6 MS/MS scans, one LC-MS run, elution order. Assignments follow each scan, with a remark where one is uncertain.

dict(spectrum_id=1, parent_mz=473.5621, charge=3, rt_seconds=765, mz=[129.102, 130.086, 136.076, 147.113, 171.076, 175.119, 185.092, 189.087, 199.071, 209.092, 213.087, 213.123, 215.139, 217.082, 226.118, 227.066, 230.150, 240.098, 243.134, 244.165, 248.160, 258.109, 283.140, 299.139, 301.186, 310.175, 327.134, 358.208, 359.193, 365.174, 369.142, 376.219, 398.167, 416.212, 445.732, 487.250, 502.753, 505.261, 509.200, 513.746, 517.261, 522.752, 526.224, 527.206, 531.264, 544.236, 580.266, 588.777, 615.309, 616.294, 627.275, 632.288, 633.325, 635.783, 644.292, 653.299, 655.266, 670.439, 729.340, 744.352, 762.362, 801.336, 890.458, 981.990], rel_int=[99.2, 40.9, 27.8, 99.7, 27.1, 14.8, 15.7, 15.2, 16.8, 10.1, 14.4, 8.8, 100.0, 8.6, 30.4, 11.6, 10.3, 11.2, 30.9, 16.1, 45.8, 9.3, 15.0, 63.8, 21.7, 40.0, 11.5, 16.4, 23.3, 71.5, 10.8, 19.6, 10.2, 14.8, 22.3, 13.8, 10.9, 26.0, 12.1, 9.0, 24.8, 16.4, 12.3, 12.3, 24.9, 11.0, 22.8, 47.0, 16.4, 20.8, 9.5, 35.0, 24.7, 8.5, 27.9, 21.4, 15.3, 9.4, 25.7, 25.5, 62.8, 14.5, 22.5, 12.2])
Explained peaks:
147.113 → y1 +K
248.160 → y2 +T
376.219 → y3 +Q
505.261 → y4 +E
633.325 → y5 +Q
762.362 → y6 +E
890.458 → y7 +K
445.732 → y7^2+
502.753 → y8^2+ +N
531.264 → y9^2+ +G
588.777 → y10^2+ +D
653.299 → y11^2+ +E
243.134 → b2 +LE
129.102 → y1-H2O
130.086 → y1-NH3
230.150 → y2-H2O
358.208 → y3-H2O
359.193 → y3-NH3
487.250 → y4-H2O
615.309 → y5-H2O
616.294 → y5-NH3
744.352 → y6-H2O
522.752 → y9-NH3^2+
580.266 → y10-NH3^2+
644.292 → y11-H2O^2+
215.139 → a2
240.098 → internal EQ-H2O
258.109 → internal EQ
Suggested sequence: LEDGNKEQEQTK
Reliability: secure
Modified residues: none
Bond coverage: 11 of 11
Source protein: Golgin subfamily A member 4 (GOLGA4, Q13439)

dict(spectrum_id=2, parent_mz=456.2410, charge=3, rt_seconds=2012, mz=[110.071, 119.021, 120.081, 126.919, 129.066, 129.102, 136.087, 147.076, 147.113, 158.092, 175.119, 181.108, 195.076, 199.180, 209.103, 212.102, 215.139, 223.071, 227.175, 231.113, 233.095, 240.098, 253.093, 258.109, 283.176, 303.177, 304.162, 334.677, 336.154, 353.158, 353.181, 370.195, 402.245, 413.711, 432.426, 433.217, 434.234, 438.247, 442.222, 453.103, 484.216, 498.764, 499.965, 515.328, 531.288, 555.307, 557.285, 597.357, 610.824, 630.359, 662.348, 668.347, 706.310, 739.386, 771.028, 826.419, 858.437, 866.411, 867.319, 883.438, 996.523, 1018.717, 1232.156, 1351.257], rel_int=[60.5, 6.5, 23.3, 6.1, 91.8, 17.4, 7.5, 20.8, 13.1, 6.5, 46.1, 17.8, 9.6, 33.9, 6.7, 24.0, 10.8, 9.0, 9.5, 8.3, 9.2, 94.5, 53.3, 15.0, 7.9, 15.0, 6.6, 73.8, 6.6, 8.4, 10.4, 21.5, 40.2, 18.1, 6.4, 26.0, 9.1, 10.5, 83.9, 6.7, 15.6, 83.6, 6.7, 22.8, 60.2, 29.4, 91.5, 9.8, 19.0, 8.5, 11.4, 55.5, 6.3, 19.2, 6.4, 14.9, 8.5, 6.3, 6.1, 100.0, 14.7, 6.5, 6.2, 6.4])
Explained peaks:
175.119 → y1 +R
303.177 → y2 +Q
402.245 → y3 +V
531.288 → y4 +E
668.347 → y5 +H
334.677 → y5^2+
739.386 → y6 +A
370.195 → y6^2+
826.419 → y7 +S
413.711 → y7^2+
883.438 → y8 +G
442.222 → y8^2+
996.523 → y9 +L
498.764 → y9^2+
555.307 → y10^2+ +L
258.109 → b2 +[Acetyl]-SQ
158.092 → y1-NH3
866.411 → y8-NH3
433.217 → y8-H2O^2+
610.824 → y11-NH3^2+
240.098 → b2-H2O
353.181 → b3-H2O
181.108 → internal AH-CO
199.180 → internal LL-CO
209.103 → internal AH
227.175 → internal LL
353.158 → internal GSAH
110.071 → H immonium
Suggested sequence: [Acetyl]-SQLLGSAHEVQR
Reliability: secure
Modified residues: acetylation on the N-terminus
Bond coverage: 10 of 11
Source protein: Spectrin alpha chain, non-erythrocytic 1 (SPTAN1, Q13813)

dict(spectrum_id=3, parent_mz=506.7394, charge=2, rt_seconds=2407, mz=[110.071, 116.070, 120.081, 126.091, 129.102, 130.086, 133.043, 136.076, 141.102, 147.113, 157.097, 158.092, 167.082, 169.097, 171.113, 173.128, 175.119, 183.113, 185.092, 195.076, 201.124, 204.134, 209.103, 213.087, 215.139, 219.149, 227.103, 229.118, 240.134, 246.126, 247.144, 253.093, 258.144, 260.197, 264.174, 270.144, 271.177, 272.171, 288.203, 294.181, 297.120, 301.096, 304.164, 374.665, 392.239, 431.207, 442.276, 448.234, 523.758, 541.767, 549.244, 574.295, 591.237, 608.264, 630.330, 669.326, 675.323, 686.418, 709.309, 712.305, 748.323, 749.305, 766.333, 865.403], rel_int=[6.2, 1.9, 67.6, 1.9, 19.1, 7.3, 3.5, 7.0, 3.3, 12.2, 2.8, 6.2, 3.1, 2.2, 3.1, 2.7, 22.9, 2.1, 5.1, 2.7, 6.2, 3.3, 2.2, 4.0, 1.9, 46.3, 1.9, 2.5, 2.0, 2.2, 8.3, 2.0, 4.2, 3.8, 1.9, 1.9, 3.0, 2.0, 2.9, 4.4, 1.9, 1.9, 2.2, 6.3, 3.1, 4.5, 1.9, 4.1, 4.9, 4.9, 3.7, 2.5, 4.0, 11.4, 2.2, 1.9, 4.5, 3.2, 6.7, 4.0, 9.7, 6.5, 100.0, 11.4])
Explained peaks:
175.119 → y1 +R
288.203 → y2 +L
448.234 → y3 +C[Carbamidomethyl]
608.264 → y4 +C[Carbamidomethyl]
709.309 → y5 +T
766.333 → y6 +G
865.403 → y7 +V
247.144 → b2 +FV
304.164 → b3 +G
158.092 → y1-NH3
271.177 → y2-NH3
431.207 → y3-NH3
591.237 → y4-NH3
748.323 → y6-H2O
749.305 → y6-NH3
374.665 → y6-H2O^2+
219.149 → a2
129.102 → internal VG-CO
157.097 → internal VG
240.134 → internal VGT-H2O
258.144 → internal VGT
120.081 → F immonium
133.043 → C(cam) immonium
Suggested sequence: FVGTC[Carbamidomethyl]C[Carbamidomethyl]LR
Reliability: secure
Modified residues: carbamidomethylation on C5 and carbamidomethylation on C6
Bond coverage: 7 of 7
Source protein: E3 ubiquitin-protein ligase MYCBP2 (MYCBP2, O75592)

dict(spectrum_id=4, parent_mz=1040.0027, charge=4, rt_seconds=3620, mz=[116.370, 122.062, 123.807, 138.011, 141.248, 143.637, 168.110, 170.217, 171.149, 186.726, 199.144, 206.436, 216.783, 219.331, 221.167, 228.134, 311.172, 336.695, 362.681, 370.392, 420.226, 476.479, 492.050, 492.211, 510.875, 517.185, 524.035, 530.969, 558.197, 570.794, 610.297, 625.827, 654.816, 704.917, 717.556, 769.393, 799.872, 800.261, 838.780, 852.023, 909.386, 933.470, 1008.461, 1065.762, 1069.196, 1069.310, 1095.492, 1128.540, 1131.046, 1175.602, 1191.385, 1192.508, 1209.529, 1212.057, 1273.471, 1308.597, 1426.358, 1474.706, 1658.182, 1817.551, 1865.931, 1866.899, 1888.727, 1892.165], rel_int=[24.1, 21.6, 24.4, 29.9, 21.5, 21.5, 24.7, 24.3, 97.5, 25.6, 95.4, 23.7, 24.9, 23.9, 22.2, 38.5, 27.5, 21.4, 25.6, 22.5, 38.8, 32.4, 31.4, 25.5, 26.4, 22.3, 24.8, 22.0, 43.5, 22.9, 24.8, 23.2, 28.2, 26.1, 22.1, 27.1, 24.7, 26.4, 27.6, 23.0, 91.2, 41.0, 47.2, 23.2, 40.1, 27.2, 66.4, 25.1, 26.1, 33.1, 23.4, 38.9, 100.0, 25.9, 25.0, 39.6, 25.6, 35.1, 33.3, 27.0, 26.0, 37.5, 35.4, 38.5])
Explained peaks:
420.226 → y3 +SWK
909.386 → y7
1008.461 → y8 +V
1095.492 → y9 +S
1209.529 → y10 +N
1308.597 → y11 +V
654.816 → y11^2+
199.144 → b2 +VV
1192.508 → y10-NH3
171.149 → a2
311.172 → internal NPV
558.197 → internal PGC[Carbamidomethyl]NE
Suggested sequence: VVLNPVNAGQPLHASSHQLVDNPGC[Carbamidomethyl]NEVNSVNC[Carbamidomethyl]NTSWK at M+1
Reliability: uncertain

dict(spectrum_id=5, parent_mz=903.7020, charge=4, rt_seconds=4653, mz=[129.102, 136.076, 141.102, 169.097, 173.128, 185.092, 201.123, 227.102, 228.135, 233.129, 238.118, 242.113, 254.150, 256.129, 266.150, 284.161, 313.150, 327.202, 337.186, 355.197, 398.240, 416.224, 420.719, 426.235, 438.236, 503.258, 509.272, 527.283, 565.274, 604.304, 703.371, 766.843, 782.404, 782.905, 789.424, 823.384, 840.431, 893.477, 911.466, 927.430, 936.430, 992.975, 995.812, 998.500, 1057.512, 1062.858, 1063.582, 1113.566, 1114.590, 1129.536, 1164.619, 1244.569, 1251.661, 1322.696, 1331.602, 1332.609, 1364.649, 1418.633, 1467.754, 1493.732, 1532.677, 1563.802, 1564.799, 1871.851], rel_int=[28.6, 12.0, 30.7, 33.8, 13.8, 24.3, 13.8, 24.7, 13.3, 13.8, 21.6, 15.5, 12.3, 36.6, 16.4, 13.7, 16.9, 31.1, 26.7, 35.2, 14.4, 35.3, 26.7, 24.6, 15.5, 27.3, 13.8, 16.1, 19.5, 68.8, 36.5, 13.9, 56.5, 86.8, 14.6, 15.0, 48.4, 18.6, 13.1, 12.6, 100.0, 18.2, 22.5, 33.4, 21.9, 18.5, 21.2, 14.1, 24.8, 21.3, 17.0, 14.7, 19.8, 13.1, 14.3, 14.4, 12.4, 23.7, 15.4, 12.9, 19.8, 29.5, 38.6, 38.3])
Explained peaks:
416.224 → y4
503.258 → y5 +S
604.304 → y6 +T
703.371 → y7 +V
840.431 → y8 +H
420.719 → y8^2+
911.466 → y9 +A
998.500 → y10 +S
1129.536 → y11 +M
565.274 → y11^2+
1244.569 → y12 +D
1331.602 → y13 +S
1418.633 → y14 +S
1532.677 → y15 +N
766.843 → y15^2+
823.384 → y16^2+ +I
1871.851 → y18 +PE
936.430 → y18^2+
992.975 → y19^2+ +I
1113.566 → y21^2+ +LK
1364.649 → y25^2+
995.812 → y28^3+ +GSI
169.097 → b2 +AP
256.129 → b3 +S
355.197 → b4 +V
426.235 → b5 +A
527.283 → b6 +T
927.430 → y18-H2O^2+
238.118 → b3-H2O
337.186 → b4-H2O
509.272 → b6-H2O
141.102 → a2
228.135 → a3
327.202 → a4
398.240 → a5
173.128 → internal TV-CO
185.092 → internal PS
201.123 → internal TV
227.102 → internal PE
242.113 → internal PSG
266.150 → internal PSV-H2O
284.161 → internal PSV
1332.609 → y13 isotope
Suggested sequence: APSVATVGSIC[Carbamidomethyl]DLNLKIPEINSSDMSAHVTSPSGR at M+1
Reliability: probable
Modified residues: carbamidomethylation on C11
Bond coverage: 23 of 34
Source protein: Filamin-B (FLNB, O75369)

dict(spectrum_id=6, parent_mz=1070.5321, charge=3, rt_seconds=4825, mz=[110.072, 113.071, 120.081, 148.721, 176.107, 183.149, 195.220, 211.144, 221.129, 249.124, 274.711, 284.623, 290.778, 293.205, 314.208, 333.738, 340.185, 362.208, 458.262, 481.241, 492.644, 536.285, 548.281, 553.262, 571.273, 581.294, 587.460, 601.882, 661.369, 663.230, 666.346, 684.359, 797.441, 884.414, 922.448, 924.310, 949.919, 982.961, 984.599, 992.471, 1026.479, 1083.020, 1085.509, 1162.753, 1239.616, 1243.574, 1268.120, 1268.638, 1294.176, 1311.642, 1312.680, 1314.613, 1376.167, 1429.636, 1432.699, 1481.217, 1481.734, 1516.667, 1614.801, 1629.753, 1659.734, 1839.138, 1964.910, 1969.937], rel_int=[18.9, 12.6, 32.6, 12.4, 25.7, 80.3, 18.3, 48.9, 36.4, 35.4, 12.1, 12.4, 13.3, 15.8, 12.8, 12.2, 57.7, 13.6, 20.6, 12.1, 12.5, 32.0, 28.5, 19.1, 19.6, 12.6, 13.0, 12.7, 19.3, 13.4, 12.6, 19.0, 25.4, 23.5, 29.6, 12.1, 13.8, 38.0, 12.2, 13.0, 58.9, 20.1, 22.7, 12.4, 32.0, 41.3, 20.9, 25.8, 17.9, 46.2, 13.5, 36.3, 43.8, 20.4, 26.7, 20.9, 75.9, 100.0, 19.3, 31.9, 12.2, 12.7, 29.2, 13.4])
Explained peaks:
548.281 → y5
661.369 → y6 +L
922.448 → y8 +TC[Carbamidomethyl]
1085.509 → y9 +Y
1243.574 → y11 +GT
1314.613 → y12 +A
1429.636 → y13 +D
1516.667 → y14 +S
1629.753 → y15 +I
1964.910 → y18 +PTH
982.961 → y18^2+
1026.479 → y19^2+ +S
1083.020 → y20^2+ +I
1239.616 → y23^2+ +SLL
1268.120 → y24^2+ +G
1311.642 → y25^2+ +S
1376.167 → y26^2+ +E
1432.699 → y27^2+ +L
1481.217 → y28^2+ +P
249.124 → b2 +FT
221.129 → a2
183.149 → internal PL-CO
211.144 → internal PL
314.208 → internal SLL
340.185 → internal PLE
536.285 → internal PTHIS
571.273 → internal PLESGS
110.072 → H immonium
120.081 → F immonium
Suggested sequence: FTPLESGSLLISPTHISDAGTYTC[Carbamidomethyl]LATNSR
Reliability: secure
Modified residues: carbamidomethylation on C24
Bond coverage: 18 of 29
Source protein: Protein sidekick-2 (SDK2, Q58EX2)

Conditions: Organism of origin: Homo sapiens. Experimental condition: clinical group: histologically normal; time: adult; material: ovary; extract: SDS-PAGE gel protein fractionation; method: gel fractionation, LTQ Orbitrap Elite; fraction: 04. Digestion enzyme: trypsin. Precursors were fragmented using HCD.